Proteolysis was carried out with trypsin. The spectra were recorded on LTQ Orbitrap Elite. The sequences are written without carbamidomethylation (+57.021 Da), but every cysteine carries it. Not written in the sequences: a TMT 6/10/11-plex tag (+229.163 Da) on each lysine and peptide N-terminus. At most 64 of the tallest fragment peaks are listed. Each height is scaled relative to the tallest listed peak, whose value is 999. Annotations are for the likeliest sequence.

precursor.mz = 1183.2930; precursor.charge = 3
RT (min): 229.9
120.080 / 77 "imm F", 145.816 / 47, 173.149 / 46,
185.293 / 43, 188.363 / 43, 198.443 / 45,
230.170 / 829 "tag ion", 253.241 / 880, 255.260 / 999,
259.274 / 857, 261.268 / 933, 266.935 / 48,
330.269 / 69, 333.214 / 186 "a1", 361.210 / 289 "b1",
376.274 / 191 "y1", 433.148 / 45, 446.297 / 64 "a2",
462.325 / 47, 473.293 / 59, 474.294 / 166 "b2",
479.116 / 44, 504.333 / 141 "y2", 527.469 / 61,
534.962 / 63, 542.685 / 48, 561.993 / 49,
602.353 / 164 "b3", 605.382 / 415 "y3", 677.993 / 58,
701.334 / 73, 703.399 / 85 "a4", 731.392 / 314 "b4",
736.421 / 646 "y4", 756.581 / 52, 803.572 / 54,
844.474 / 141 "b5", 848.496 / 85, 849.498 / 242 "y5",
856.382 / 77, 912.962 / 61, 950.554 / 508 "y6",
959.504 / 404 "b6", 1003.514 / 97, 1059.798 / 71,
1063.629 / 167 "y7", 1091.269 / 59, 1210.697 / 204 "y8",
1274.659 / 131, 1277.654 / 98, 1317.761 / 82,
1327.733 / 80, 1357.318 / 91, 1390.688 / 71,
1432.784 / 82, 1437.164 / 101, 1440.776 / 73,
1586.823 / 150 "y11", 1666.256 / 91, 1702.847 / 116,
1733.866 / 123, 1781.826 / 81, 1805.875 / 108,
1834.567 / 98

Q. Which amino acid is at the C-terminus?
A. Lysine, written K.

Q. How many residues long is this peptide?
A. It contains 25 residues.

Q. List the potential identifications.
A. MIQEIDKDGSGTIDFNDFLTIMTQK
Confidence: high

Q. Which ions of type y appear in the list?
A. y1, y2, y3, y4, y5, y6, y7, y8 and y11.

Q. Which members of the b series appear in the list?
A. b1, b2, b3, b4, b5 and b6.